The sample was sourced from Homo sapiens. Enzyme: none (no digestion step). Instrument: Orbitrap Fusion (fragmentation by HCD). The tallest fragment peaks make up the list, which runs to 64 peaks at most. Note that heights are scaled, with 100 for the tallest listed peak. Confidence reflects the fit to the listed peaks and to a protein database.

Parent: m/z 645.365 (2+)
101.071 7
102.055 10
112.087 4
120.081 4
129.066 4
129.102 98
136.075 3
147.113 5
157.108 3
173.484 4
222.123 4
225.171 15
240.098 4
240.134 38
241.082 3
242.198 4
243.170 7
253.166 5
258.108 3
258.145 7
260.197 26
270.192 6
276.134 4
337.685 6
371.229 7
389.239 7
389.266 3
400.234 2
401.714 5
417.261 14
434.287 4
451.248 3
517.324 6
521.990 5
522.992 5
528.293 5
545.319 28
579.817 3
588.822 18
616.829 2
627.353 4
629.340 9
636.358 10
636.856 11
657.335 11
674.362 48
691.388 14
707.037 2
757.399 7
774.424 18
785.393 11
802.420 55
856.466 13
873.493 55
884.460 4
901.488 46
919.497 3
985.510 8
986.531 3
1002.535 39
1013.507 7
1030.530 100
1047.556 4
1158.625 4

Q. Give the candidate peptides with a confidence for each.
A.
1. RIFQEQVEKL [confident]

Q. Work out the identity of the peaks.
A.
260.197  y2
389.239  y3
270.192  b2
417.261  b3
545.319  b4
674.362  b5
337.685  b5²⁺
802.420  b6
401.714  b6²⁺
901.488  b7
451.248  b7²⁺
1030.530  b8
1158.625  b9
579.817  b9²⁺
243.170  y2-NH3
371.229  y3-H2O
253.166  b2-NH3
400.234  b3-NH3
528.293  b4-NH3
657.335  b5-NH3
785.393  b6-NH3
884.460  b7-NH3
1013.507  b8-NH3
242.198  a2
389.266  a3
517.324  a4
774.424  a6
873.493  a7
1002.535  a8
636.358  precursor-H2O²⁺
636.856  precursor-NH3²⁺
240.098  int(QE-H2O)
240.134  int(EK-H2O)
258.108  int(QE)
258.145  int(EK)
276.134  int(FQ)
101.071  Imm-Q
102.055  Imm-E
112.087  Imm-R-NH3
120.081  Imm-F

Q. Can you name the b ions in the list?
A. b2, b3, b4, b5, b6, b7, b8 and b9.

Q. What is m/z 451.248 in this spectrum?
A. Ion b7²⁺ is the peak at m/z 451.248: the first 7 residues (RIFQEQV), charge 2+.

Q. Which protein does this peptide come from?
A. COUP transcription factor 2 (NR2F2, P24468), residues 293 to 302; it is shared, with other genes numbering 1.